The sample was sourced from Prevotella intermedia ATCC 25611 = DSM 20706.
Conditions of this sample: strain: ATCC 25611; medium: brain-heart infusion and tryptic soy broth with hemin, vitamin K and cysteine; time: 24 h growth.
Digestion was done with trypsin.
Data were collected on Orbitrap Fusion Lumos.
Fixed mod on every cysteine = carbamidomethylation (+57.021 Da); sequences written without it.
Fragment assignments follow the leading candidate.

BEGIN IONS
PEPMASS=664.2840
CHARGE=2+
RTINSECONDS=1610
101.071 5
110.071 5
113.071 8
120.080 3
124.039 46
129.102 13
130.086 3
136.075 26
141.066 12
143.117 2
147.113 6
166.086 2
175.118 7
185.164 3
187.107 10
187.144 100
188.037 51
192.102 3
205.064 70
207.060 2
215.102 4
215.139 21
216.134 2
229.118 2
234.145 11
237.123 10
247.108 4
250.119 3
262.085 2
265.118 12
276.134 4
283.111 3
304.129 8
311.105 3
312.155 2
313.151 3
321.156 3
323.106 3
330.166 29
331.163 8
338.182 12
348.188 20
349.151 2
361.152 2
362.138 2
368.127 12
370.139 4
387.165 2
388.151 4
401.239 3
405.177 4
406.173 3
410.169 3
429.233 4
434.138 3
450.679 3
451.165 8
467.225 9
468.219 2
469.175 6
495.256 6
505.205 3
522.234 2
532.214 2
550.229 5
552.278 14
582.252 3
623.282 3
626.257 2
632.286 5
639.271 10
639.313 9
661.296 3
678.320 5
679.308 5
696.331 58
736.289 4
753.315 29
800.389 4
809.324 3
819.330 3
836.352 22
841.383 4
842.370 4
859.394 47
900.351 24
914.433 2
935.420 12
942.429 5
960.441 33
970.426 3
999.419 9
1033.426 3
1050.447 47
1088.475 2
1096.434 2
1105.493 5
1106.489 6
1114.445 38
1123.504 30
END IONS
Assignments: {"147.11": "y1+ +K", "234.15": "y2+ +S", "348.19": "y3+ +N", "495.26": "y4+ +F", "552.28": "y5+ +G", "639.31": "y6+ +S", "696.33": "y7+ +G", "859.39": "y8+ +Y", "960.44": "y9+ +T", "1123.50": "y10+ +Y", "205.06": "b2+ +GM(ox)", "368.13": "b3+ +Y", "469.18": "b4+ +T", "129.10": "y1-H2O+", "130.09": "y1-NH3+", "216.13": "y2-H2O+", "331.16": "y3-NH3+", "678.32": "y7-H2O+", "679.31": "y7-NH3+", "841.38": "y8-H2O+", "842.37": "y8-NH3+", "942.43": "y9-H2O+", "1105.49": "y10-H2O+", "141.07": "b2-CH4SO+", "304.13": "b3-CH4SO+", "405.18": "b4-CH4SO+", "451.17": "b4-H2O+", "632.29": "p-CH4SO++", "349.15": "internal FNS", "406.17": "internal SGFN", "120.08": "Imm-F", "136.08": "Imm-Y", "1106.49": "y10-H2O+ 13C"}
Interpretation: GM(ox)YTYGSGFNSK
Match confidence: very strong, 99%
Modified residues: oxidation on M2; Formula: C58H82N14O20S; Theoretical neutral mass: 1326.5551 Da; Precursor mass error: -1.2 ppm; Cleavages seen: 10 of 11
Another precursor seems to contribute: TIDVM(ox)NGDEYR, charge 2, m/z 664.79; its peaks: y1+ 175.12, b2+ 215.14, b3+ 330.17, y2+ 338.18, b4+ 429.23, y3+ 467.23, y4+ 582.25, y5+ 639.27, y6+ 753.32, y7+ 900.35, y8+ 999.42, y9+ 1114.45